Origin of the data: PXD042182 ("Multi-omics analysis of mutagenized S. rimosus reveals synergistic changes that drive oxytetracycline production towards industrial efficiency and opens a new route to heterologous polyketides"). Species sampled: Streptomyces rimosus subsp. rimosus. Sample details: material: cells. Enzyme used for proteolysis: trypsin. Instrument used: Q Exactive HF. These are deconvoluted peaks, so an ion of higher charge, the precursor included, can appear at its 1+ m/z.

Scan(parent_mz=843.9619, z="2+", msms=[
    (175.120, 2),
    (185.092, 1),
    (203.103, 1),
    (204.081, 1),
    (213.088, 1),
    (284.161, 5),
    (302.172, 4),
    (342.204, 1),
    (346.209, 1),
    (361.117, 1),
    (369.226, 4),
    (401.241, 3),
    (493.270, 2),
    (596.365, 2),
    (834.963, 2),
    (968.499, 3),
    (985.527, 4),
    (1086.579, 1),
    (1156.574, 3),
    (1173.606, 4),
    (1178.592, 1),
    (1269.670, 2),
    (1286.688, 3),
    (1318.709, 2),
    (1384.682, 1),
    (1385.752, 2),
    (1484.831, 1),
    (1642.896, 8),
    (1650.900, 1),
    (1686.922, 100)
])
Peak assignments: 175.120 is y1, 369.226 is y3, 596.365 is y5, 985.527 is y8, 493.270 is y8++, 1086.579 is y9, 1173.606 is y10, 1286.688 is y11, 1385.752 is y12, 1484.831 is y13, 203.103 is b2, 302.172 is b3, 401.241 is b4, 1318.709 is b12, 968.499 is y8-NH3, 1156.574 is y10-NH3, 1269.670 is y11-NH3, 185.092 is b2-H2O, 284.161 is b3-H2O, 834.963 is precursor-H2O++, 1686.922 is precursor
Candidates:
1. TTVVLSTPYEARPPR: confident, 99%
PTMs: none
Molecular formula: C75H123N21O23
Precursor error: -0.5 ppm
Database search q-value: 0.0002
Protein: Leucine-responsive regulatory protein (lrp1, A0ABY3YSM9)
Residues: 131-145
Neutral mass: 1685.909 Da